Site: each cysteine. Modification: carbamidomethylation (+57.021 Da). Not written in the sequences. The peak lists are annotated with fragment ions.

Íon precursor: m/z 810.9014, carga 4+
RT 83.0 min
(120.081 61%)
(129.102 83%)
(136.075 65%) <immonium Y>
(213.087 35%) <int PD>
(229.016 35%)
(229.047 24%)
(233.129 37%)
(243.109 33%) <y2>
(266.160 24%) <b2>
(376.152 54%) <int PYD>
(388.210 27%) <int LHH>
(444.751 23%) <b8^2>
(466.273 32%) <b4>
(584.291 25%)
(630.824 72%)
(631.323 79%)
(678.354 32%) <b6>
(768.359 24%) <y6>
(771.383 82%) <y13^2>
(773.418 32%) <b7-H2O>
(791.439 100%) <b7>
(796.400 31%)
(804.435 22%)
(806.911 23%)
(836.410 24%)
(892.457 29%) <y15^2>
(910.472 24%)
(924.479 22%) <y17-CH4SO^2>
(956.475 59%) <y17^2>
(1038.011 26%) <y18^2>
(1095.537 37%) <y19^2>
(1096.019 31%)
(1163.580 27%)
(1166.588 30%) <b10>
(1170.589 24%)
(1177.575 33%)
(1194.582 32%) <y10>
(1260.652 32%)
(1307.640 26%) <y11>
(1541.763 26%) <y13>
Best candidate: KHSLPDLPYDYGALEPHINAQIM(ox)QLHHS
Reliability: firm, 99%
Could also be: nothing close
Mods: oxidation on M23; Monoisotopic mass: 3239.5822 Da; Share of listed intensity explained: 55%; Cleavages seen: 14 of 27; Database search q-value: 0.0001; Species: Homo sapiens; Observed mass: 3239.576 Da; Residues whose order the peaks leave open: K1-H2, S3-L4, P5-D6, G12-A13, L14-E15, P16-H17, N19-I22, M23-H26, H27-S28

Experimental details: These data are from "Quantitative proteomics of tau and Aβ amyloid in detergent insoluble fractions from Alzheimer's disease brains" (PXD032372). Sample source (organism): Homo sapiens. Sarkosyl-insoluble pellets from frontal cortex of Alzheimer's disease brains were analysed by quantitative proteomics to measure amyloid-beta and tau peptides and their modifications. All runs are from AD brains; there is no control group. Proteolysis: Lys-N. MS2 spectra: HCD, acquired on Orbitrap Eclipse.